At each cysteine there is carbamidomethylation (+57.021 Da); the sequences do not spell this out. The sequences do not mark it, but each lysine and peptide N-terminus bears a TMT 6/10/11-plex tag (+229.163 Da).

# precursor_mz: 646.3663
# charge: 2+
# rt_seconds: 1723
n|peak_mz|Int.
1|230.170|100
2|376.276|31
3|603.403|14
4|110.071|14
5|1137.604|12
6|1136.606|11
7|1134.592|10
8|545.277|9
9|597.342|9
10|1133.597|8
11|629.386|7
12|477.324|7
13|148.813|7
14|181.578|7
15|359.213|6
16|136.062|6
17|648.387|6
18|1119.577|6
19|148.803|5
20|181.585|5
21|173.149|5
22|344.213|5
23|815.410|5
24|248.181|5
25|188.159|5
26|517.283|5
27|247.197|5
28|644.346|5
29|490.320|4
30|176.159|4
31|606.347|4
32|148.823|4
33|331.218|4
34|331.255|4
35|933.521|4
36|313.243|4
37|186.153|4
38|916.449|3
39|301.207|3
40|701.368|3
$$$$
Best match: EGEVGNTK, probability 99%
Theoretical neutral mass: 1290.7185 Da; Precursor mass error: -0.4 ppm; Share of listed intensity explained: 52%; From protein: Deubiquitinating enzyme MINDY-3/4 conserved domain-containing protein (PF3D7_0630600, C6KTE1); Neutral mass: 1290.718 Da
Ions assigned: y1 at 376.276, y2 at 477.324, y4 at 648.387, y7 at 933.521, b1 at 359.213, b3 at 545.277, b4 at 644.346, b5 at 701.368, b6 at 815.410, b7 at 916.449, a1 at 331.218, a3 at 517.283, cleaved tag at 230.170

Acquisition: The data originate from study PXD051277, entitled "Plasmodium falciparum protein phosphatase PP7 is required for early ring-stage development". Derived from Plasmodium falciparum 3D7. Enzymatic digestion was performed using trypsin. The instrument in this experiment was Orbitrap Eclipse; ions were fragmented by HCD.